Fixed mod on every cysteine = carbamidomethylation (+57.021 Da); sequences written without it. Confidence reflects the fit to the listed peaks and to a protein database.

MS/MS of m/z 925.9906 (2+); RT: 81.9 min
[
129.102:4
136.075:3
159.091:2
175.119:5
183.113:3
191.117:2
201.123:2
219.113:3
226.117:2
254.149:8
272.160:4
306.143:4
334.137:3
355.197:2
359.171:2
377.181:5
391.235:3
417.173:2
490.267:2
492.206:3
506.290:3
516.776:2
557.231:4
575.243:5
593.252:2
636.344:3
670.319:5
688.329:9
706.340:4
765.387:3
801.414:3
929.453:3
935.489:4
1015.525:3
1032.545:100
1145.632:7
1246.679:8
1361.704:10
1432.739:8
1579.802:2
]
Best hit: ISAFADTIPGLEQYAVR 99%
Modified residues: none
Precursor error: +5.0 ppm
Explained intensity: 85%
Bonds covered: 11 of 16
Source protein: T-complex protein 1 subunit theta (100116313, A0A7M7J578)
Position in protein: 428-444
Peak identities: 1032.545 y_9, 1361.704 y_12, 688.329 b_7-H2O, 254.149 b_3-H2O, 1432.739 y_13, 1246.679 y_11, 1145.632 y_10, 175.119 y_1, 377.181 internal-SAFA, 935.489 y_8, 306.143 internal-SAF, 706.340 b_7, 272.160 b_3, 492.206 internal-EQYA, 334.137 internal-FAD, 636.344 y_5, 765.387 y_6, 801.414 b_8-H2O, 136.075 immonium Y, 219.113 internal-AF, 183.113 b_2-H2O, 1015.525 y_9-NH3, 191.117 internal-AF-CO, 490.267 b_5, 516.776 y_9²⁺, 1579.802 y_14, 201.123 b_2

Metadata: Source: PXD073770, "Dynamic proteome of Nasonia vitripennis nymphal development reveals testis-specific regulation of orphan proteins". The sample was taken from Nasonia vitripennis. The digestion used trypsin. Data acquired on Q Exactive HF.